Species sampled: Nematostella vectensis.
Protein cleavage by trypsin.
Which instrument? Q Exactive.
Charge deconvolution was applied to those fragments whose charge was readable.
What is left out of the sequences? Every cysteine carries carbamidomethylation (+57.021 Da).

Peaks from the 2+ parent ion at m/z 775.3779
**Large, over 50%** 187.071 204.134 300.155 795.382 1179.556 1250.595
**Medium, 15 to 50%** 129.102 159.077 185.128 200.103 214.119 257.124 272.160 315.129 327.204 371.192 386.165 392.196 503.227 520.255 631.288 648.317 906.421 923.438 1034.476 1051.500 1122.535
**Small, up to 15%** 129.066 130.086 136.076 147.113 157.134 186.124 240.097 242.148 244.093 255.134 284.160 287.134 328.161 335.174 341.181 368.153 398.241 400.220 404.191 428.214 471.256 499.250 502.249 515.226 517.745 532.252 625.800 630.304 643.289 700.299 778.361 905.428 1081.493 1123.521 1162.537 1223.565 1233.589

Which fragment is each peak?
  147.113 y1
  204.134 y2
  335.174 y3
  392.196 y4
  520.255 y5
  648.317 y6
  795.382 y7
  923.438 y8
  1051.500 y9
  1122.535 y10
  1179.556 y11
  1250.595 y12
  625.800 y12²⁺
  187.071 b2
  300.155 b3
  371.192 b4
  428.214 b5
  499.250 b6
  129.102 y1-H2O
  130.086 y1-NH3
  186.124 y2-H2O
  503.227 y5-NH3
  631.288 y6-NH3
  778.361 y7-NH3
  906.421 y8-NH3
  1034.476 y9-NH3
  517.745 y9-NH3²⁺
  1162.537 y11-NH3
  159.077 a2
  272.160 a3
  400.220 a5
  471.256 a6
  129.066 AG internal
  157.134 AI-CO internal
  185.128 AI internal
  200.103 AQ internal
  242.148 IAG internal
  257.124 QQ internal
  328.161 AQQ internal
  404.191 QQF internal
  532.252 QQFQ internal

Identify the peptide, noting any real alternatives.
DAIAGAQQFQQGMGK 0.99

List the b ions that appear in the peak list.
b2, b3, b4, b5 and b6.